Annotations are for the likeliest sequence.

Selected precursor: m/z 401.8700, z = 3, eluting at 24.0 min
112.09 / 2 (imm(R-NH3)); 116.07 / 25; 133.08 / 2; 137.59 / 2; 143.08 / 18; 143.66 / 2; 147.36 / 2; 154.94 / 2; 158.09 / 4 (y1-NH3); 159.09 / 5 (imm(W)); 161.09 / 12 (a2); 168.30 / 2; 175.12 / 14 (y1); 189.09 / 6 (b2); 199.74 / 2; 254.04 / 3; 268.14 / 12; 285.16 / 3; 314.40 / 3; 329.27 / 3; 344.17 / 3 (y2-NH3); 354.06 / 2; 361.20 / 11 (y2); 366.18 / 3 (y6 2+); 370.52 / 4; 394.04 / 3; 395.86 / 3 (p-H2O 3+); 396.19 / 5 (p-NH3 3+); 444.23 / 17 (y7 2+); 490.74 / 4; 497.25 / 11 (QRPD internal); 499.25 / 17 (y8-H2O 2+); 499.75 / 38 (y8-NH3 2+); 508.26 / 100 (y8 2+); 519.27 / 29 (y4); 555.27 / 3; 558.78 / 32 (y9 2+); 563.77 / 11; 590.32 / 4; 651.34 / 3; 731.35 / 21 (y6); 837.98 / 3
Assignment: STQRPDGTWR - 90%
Modified residues: none
Molecular formula: C50H78N18O17
Mass error: +7.4 ppm
Backbone bonds with an ion: 7 of 9
From protein: Partner of Y14 and mago (PYM1, Q9BRP8)
Location: 18-27
Protein's organism: Homo sapiens
Measured neutral mass: 1202.588 Da
Stretches of unproven order: P5-D6, G7-T8

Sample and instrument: Organism of origin: Homo sapiens. The method of fragmentation was HCD.